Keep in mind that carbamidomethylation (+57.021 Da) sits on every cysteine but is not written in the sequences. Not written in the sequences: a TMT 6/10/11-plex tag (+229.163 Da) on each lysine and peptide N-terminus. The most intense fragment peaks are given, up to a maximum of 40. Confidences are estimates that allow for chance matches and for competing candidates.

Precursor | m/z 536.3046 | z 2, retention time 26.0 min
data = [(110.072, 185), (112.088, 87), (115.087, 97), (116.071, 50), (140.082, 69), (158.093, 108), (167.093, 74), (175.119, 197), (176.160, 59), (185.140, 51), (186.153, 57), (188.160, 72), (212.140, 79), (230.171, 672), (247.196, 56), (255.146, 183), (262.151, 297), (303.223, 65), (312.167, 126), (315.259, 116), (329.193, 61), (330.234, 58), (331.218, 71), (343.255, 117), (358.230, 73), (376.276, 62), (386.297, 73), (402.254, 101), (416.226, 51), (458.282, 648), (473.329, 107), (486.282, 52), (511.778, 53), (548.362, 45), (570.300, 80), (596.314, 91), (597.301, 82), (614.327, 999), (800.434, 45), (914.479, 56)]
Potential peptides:
1) LDPTSGPR 99%
Modifications: only the fixed ones
Molecular formula: C43[13C]4H79N12[15N]O15
Precursor mass error: +2.2 ppm
Cleavages seen: 6 of 7
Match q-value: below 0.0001
From protein: LIM domain only 7 (Lmo7, A0AAQ4VMW3)
Position in protein: 423-430
Precursor neutral mass: 1070.595 Da
Annotation: {"y1": 175.119, "y3": 329.193, "y4": 416.226, "y6": 614.327, "b1": 343.255, "b2": 458.282, "b6": 800.434, "y1-NH3": 158.093, "y2-NH3": 255.146, "y3-NH3": 312.167, "y6-H2O": 596.314, "y6-NH3": 597.301, "a1": 315.259, "R-NH3 immonium": 112.088, "tag ion": 230.171}

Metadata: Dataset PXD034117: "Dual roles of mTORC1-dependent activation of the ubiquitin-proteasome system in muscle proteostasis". The sample was obtained from Mus musculus. The peptides come from proteins digested with trypsin. Instrument used: Q Exactive HF.